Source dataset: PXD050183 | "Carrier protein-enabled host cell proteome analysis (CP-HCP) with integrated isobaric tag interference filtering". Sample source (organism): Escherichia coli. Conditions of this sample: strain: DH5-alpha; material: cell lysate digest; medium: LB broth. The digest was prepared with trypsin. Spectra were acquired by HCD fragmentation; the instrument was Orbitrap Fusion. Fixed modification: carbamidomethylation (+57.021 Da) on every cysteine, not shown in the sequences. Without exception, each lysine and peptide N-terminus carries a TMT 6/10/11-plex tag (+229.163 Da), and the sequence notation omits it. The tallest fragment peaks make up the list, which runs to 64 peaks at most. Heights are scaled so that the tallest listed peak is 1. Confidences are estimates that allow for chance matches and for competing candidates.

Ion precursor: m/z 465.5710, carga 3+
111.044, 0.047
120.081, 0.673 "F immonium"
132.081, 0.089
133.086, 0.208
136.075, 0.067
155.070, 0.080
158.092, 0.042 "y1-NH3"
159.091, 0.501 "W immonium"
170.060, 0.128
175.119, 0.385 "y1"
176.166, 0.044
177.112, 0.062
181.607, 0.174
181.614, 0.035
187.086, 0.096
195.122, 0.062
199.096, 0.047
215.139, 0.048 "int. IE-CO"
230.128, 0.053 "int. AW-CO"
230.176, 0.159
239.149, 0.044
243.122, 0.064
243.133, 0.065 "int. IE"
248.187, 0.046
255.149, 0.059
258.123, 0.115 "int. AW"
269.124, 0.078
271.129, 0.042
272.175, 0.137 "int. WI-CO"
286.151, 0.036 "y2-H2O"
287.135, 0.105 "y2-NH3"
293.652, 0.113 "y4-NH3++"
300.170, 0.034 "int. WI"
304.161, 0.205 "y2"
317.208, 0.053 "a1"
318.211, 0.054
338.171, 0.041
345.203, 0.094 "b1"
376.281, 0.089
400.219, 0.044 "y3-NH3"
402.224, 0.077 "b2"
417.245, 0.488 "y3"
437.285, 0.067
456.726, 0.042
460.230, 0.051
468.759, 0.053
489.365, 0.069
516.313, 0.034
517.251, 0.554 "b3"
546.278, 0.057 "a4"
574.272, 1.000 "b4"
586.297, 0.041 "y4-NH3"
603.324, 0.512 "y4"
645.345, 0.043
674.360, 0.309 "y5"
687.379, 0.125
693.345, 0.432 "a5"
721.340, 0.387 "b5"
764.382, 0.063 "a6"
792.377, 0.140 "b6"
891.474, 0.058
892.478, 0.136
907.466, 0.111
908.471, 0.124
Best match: DGDGFAWIER
Assignment confidence: 0.99
Mods: only the fixed ones | Precursor mass error: +5.9 ppm | Intensity explained: 71% | Cleavages seen: 9 of 9 | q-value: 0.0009 | Protein: tRNA-modifying protein YgfZ (ygfZ, Q8XD41) | Position in protein: 78-87 | Protein's organism: Escherichia coli | Neutral mass: 1393.691 Da | Order not shown by the fragments: none